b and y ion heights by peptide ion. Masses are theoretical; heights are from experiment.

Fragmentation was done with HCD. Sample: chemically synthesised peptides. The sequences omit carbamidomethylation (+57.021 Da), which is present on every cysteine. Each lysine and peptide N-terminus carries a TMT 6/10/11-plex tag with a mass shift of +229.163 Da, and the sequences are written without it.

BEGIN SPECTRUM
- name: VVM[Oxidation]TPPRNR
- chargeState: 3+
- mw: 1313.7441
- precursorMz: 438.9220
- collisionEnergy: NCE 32
| Ion m/z | Abundance | Ion |
| :--- | :--- | :--- |
| 175.12 | 94 | y(1)+ |
| 289.16 | 9 | y(2)+ |
| 320.19 | 100 | y(5)++ |
| 329.24 | 27 | b(1)+ |
| 428.31 | 61 | b(2)+ |
| 542.32 | 15 | y(4)+ |
| 570.82 | 12 | b(8)++ |
| 575.34 | 15 | b(3)+ |
| 639.37 | 27 | y(5)+ |
| 676.39 | 21 | b(4)+ |
| 740.42 | 9 | y(6)+ |
END SPECTRUM

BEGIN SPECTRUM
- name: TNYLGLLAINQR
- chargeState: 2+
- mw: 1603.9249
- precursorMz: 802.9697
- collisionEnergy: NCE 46
| Ion m/z | Abundance | Ion |
| :--- | :--- | :--- |
| 175.12 | 93 | y(1)+ |
| 303.18 | 12 | y(2)+ |
| 331.22 | 29 | b(1)+ |
| 445.26 | 53 | b(2)+ |
| 530.30 | 7 | y(4)+ |
| 601.34 | 11 | y(5)+ |
| 608.32 | 51 | b(3)+ |
| 714.43 | 7 | y(6)+ |
| 721.41 | 25 | b(4)+ |
| 778.43 | 100 | b(5)+ |
| 827.51 | 3 | y(7)+ |
| 884.53 | 12 | y(8)+ |
| 891.51 | 45 | b(6)+ |
| 997.62 | 8 | y(9)+ |
| 1004.60 | 13 | b(7)+ |
| 1075.63 | 5 | b(8)+ |
| 1160.68 | 4 | y(10)+ |
END SPECTRUM

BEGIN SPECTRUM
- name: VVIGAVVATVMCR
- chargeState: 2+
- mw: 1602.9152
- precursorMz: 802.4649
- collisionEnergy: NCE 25
| Ion m/z | Abundance | Ion |
| :--- | :--- | :--- |
| 175.12 | 22 | y(1)+ |
| 329.24 | 100 | b(1)+ |
| 335.15 | 8 | y(2)+ |
| 428.31 | 80 | b(2)+ |
| 541.39 | 76 | b(3)+ |
| 598.41 | 15 | b(4)+ |
| 666.31 | 8 | y(5)+ |
| 669.45 | 16 | b(5)+ |
| 768.52 | 36 | b(6)+ |
| 836.41 | 31 | y(7)+ |
| 867.59 | 15 | b(7)+ |
| 935.48 | 15 | y(8)+ |
| 938.62 | 9 | b(8)+ |
| 1006.52 | 12 | y(9)+ |
| 1039.67 | 9 | b(9)+ |
| 1063.54 | 63 | y(10)+ |
| 1176.62 | 44 | y(11)+ |
| 1275.69 | 43 | y(12)+ |
END SPECTRUM

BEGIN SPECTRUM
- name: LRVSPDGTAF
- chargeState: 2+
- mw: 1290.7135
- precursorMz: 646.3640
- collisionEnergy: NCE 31
| Ion m/z | Abundance | Ion |
| :--- | :--- | :--- |
| 166.09 | 18 | y(1)+ |
| 237.12 | 13 | y(2)+ |
| 449.27 | 100 | b(6)++ |
| 477.78 | 8 | b(7)++ |
| 499.36 | 2 | b(2)+ |
| 528.31 | 35 | b(8)++ |
| 563.82 | 42 | b(9)++ |
| 598.42 | 1 | b(3)+ |
| 607.27 | 4 | y(6)+ |
| 685.46 | 4 | b(4)+ |
| 694.30 | 1 | y(7)+ |
| 897.54 | 8 | b(6)+ |
| 949.47 | 2 | y(9)+ |
| 954.56 | 7 | b(7)+ |
| 1055.60 | 9 | b(8)+ |
| 1126.64 | 4 | b(9)+ |
END SPECTRUM

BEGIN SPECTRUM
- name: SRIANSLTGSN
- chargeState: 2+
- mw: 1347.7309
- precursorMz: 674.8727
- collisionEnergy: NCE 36
| Ion m/z | Abundance | Ion |
| :--- | :--- | :--- |
| 133.06 | 79 | y(1)+ |
| 220.09 | 49 | y(2)+ |
| 277.11 | 13 | y(3)+ |
| 317.20 | 4 | b(1)+ |
| 378.16 | 14 | y(4)+ |
| 386.24 | 17 | b(5)++ |
| 429.75 | 72 | b(6)++ |
| 473.30 | 15 | b(2)+ |
| 486.30 | 67 | b(7)++ |
| 536.82 | 85 | b(8)++ |
| 565.33 | 100 | b(9)++ |
| 608.85 | 90 | b(10)++ |
| 771.47 | 21 | b(5)+ |
| 858.50 | 46 | b(6)+ |
| 971.58 | 50 | b(7)+ |
| 1032.54 | 6 | y(10)+ |
| 1072.63 | 23 | b(8)+ |
| 1129.65 | 28 | b(9)+ |
| 1216.68 | 9 | b(10)+ |
END SPECTRUM

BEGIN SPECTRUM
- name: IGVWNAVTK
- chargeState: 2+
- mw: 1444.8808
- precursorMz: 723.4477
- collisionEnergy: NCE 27
| Ion m/z | Abundance | Ion |
| :--- | :--- | :--- |
| 343.25 | 100 | b(1)+ |
| 376.28 | 52 | y(1)+ |
| 400.28 | 30 | b(2)+ |
| 477.32 | 59 | y(2)+ |
| 499.34 | 85 | b(3)+ |
| 576.39 | 30 | y(3)+ |
| 647.43 | 26 | y(4)+ |
| 685.42 | 29 | b(4)+ |
| 761.47 | 38 | y(5)+ |
| 799.47 | 15 | b(5)+ |
| 870.50 | 16 | b(6)+ |
| 947.55 | 39 | y(6)+ |
| 969.57 | 19 | b(7)+ |
| 1046.62 | 6 | y(7)+ |
| 1103.64 | 35 | y(8)+ |
END SPECTRUM

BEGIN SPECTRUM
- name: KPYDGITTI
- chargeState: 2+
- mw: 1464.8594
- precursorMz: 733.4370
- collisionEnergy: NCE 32
| Ion m/z | Abundance | Ion |
| :--- | :--- | :--- |
| 132.10 | 2 | y(1)+ |
| 233.15 | 13 | y(2)+ |
| 334.20 | 5 | y(3)+ |
| 481.79 | 100 | b(4)++ |
| 510.30 | 24 | b(5)++ |
| 566.84 | 56 | b(6)++ |
| 587.43 | 28 | b(1)+ |
| 617.37 | 64 | b(7)++ |
| 667.89 | 35 | b(8)++ |
| 847.54 | 2 | b(3)+ |
| 879.45 | 7 | y(8)+ |
| 962.57 | 5 | b(4)+ |
| 1019.59 | 5 | b(5)+ |
| 1132.68 | 10 | b(6)+ |
| 1233.72 | 4 | b(7)+ |
END SPECTRUM

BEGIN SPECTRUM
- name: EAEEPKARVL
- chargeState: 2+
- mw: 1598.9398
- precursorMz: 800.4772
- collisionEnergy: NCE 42
| Ion m/z | Abundance | Ion |
| :--- | :--- | :--- |
| 231.17 | 15 | y(2)+ |
| 359.21 | 68 | b(1)+ |
| 387.27 | 14 | y(3)+ |
| 430.25 | 29 | b(2)+ |
| 456.81 | 13 | y(6)++ |
| 458.31 | 15 | y(4)+ |
| 521.33 | 15 | y(7)++ |
| 559.29 | 59 | b(3)+ |
| 571.83 | 11 | b(6)++ |
| 685.40 | 36 | b(8)++ |
| 688.34 | 47 | b(4)+ |
| 912.62 | 100 | y(6)+ |
| 1041.66 | 32 | y(7)+ |
| 1170.70 | 10 | y(8)+ |
| 1241.74 | 42 | y(9)+ |
END SPECTRUM

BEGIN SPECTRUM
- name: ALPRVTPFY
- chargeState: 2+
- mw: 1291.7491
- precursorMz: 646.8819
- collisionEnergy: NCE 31
| Ion m/z | Abundance | Ion |
| :--- | :--- | :--- |
| 182.08 | 14 | y(1)+ |
| 301.21 | 43 | b(1)+ |
| 329.15 | 21 | y(2)+ |
| 334.23 | 32 | b(4)++ |
| 383.76 | 7 | b(5)++ |
| 414.29 | 75 | b(2)+ |
| 426.20 | 100 | y(3)+ |
| 434.28 | 50 | b(6)++ |
| 482.81 | 7 | b(7)++ |
| 527.25 | 21 | y(4)+ |
| 556.34 | 86 | b(8)++ |
| 667.45 | 9 | b(4)+ |
| 766.51 | 5 | b(5)+ |
| 867.56 | 29 | b(6)+ |
| 879.47 | 77 | y(7)+ |
| 992.56 | 54 | y(8)+ |
| 1111.68 | 11 | b(8)+ |
END SPECTRUM

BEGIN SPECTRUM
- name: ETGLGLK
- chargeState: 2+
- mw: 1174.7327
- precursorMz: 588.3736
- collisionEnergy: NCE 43
| Ion m/z | Abundance | Ion |
| :--- | :--- | :--- |
| 359.21 | 80 | b(1)+ |
| 376.28 | 100 | y(1)+ |
| 460.26 | 33 | b(2)+ |
| 489.36 | 24 | y(2)+ |
| 517.28 | 58 | b(3)+ |
| 546.38 | 62 | y(3)+ |
| 630.37 | 37 | b(4)+ |
| 659.47 | 12 | y(4)+ |
| 687.39 | 53 | b(5)+ |
| 716.49 | 19 | y(5)+ |
| 800.47 | 19 | b(6)+ |
| 817.53 | 29 | y(6)+ |
END SPECTRUM

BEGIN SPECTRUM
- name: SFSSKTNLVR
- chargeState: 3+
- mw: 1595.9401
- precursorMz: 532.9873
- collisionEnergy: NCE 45
| Ion m/z | Abundance | Ion |
| :--- | :--- | :--- |
| 175.12 | 100 | y(1)+ |
| 274.19 | 9 | y(2)+ |
| 317.20 | 22 | b(1)+ |
| 387.27 | 6 | y(3)+ |
| 464.27 | 15 | b(2)+ |
| 498.30 | 20 | b(5)++ |
| 501.31 | 6 | y(4)+ |
| 523.83 | 2 | y(7)++ |
| 548.82 | 15 | b(6)++ |
| 551.30 | 13 | b(3)+ |
| 567.35 | 3 | y(8)++ |
| 602.36 | 7 | y(5)+ |
| 605.85 | 45 | b(7)++ |
| 638.33 | 8 | b(4)+ |
| 640.88 | 6 | y(9)++ |
| 662.39 | 4 | b(8)++ |
| 711.92 | 4 | b(9)++ |
| 1133.68 | 3 | y(8)+ |
END SPECTRUM

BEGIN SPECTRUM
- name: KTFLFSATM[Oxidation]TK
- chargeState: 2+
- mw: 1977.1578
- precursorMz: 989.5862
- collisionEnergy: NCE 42
| Ion m/z | Abundance | Ion |
| :--- | :--- | :--- |
| 376.28 | 100 | y(1)+ |
| 477.32 | 35 | y(2)+ |
| 548.35 | 6 | b(5)++ |
| 587.43 | 77 | b(1)+ |
| 591.87 | 9 | b(6)++ |
| 688.48 | 31 | b(2)+ |
| 835.54 | 47 | b(3)+ |
| 948.63 | 38 | b(4)+ |
| 1095.70 | 27 | b(5)+ |
| 1182.73 | 17 | b(6)+ |
| 1253.77 | 8 | b(7)+ |
| 1354.81 | 6 | b(8)+ |
END SPECTRUM

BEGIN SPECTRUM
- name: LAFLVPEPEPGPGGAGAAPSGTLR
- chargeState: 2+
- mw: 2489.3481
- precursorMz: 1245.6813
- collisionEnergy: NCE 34
| Ion m/z | Abundance | Ion |
| :--- | :--- | :--- |
| 175.12 | 3 | y(1)+ |
| 343.25 | 17 | b(1)+ |
| 414.29 | 23 | b(2)+ |
| 446.27 | 1 | y(4)+ |
| 561.36 | 44 | b(3)+ |
| 630.36 | 7 | y(6)+ |
| 633.33 | 9 | y(15)++ |
| 674.44 | 93 | b(4)+ |
| 701.39 | 3 | y(7)+ |
| 746.38 | 4 | y(17)++ |
| 773.51 | 100 | b(5)+ |
| 829.45 | 3 | y(9)+ |
| 859.43 | 4 | y(19)++ |
| 900.49 | 1 | y(10)+ |
| 908.96 | 2 | y(20)++ |
| 957.51 | 1 | y(11)+ |
| 999.61 | 8 | b(7)+ |
| 1111.59 | 3 | y(13)+ |
| 1168.61 | 1 | y(14)+ |
| 1225.70 | 4 | b(9)+ |
| 1265.66 | 22 | y(15)+ |
| 1491.76 | 14 | y(17)+ |
| 1620.80 | 1 | y(18)+ |
| 1717.85 | 31 | y(19)+ |
| 1816.92 | 3 | y(20)+ |
| 1930.00 | 1 | y(21)+ |
END SPECTRUM